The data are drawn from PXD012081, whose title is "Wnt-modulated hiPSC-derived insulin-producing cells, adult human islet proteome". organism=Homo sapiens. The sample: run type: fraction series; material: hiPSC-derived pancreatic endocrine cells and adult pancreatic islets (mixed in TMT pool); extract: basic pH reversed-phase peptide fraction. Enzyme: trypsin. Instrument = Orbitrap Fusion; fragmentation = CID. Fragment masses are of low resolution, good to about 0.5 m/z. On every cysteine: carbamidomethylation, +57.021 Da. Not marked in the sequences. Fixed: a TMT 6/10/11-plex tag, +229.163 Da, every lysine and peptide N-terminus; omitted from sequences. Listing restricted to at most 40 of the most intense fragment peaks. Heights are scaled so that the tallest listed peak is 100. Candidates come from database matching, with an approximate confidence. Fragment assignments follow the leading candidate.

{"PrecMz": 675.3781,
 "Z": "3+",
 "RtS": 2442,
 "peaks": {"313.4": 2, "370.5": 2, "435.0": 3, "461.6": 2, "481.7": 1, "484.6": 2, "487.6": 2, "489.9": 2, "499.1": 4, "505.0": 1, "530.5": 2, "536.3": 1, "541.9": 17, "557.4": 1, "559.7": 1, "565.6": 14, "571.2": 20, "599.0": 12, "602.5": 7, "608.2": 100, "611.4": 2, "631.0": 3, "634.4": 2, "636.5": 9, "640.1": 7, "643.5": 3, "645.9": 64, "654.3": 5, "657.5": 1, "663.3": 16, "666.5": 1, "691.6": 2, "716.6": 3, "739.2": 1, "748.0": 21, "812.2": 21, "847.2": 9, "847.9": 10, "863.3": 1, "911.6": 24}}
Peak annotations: 435.0 -> b5^2 | 663.3 -> b7^2 | 691.6 -> b8^2 | 748.0 -> b9^2 | 499.1 -> b9^3 | 812.2 -> b10^2 | 541.9 -> b10^3 | 847.9 -> b11^2 | 565.6 -> b11^3 | 911.6 -> b12^2 | 608.2 -> b12^3 | 645.9 -> b13^3 | 634.4 -> y10-H2O^2
Rank 1: NHEEEVKGLQAQIA (prob. 0.99)
Formula: C82[13C]8H148N22[15N]2O28
Matched intensity: 75%
Bonds covered: 8 of 13
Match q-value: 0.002
Protein match: Keratin, type I cytoskeletal 18 (KRT18, P05783)
Position in protein: 216-229
Protein's organism: Homo sapiens
Cleavage: one end was not made by the enzyme
Stretches of unproven order: N1-E5, V6-K7